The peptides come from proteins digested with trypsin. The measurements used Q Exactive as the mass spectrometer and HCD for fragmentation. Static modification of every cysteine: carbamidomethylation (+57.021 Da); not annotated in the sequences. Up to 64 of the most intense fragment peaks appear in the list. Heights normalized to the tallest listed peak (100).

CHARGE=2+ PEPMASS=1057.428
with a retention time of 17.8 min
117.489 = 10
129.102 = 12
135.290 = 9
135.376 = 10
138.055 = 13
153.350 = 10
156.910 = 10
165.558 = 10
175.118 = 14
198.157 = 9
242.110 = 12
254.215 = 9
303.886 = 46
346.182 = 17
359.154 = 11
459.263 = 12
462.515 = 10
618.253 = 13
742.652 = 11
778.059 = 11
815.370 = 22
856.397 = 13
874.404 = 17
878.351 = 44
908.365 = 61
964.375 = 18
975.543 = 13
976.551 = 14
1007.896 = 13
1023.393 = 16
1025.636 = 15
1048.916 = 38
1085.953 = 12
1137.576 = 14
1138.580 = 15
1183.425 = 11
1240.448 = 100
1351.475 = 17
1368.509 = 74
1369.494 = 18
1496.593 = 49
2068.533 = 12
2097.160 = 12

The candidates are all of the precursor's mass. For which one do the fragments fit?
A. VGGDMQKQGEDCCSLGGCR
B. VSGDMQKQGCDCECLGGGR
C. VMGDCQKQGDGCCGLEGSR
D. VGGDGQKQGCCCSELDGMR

Choice B, VSGDMQKQGCDCECLGGGR.

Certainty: high
Peak annotations: 175.118 y1+, 346.182 y4+, 459.263 y5+, 908.365 y8+, 1023.393 y9+, 1183.425 y10+, 1240.448 y11+, 1368.509 y12+, 1496.593 y13+, 878.351 y15++, 964.375 y17++, 1007.896 y18++, 359.154 b4+, 618.253 b6+, 874.404 b8+, 1351.475 y12-NH3+, 856.397 b8-H2O+, 1048.916 p-NH3++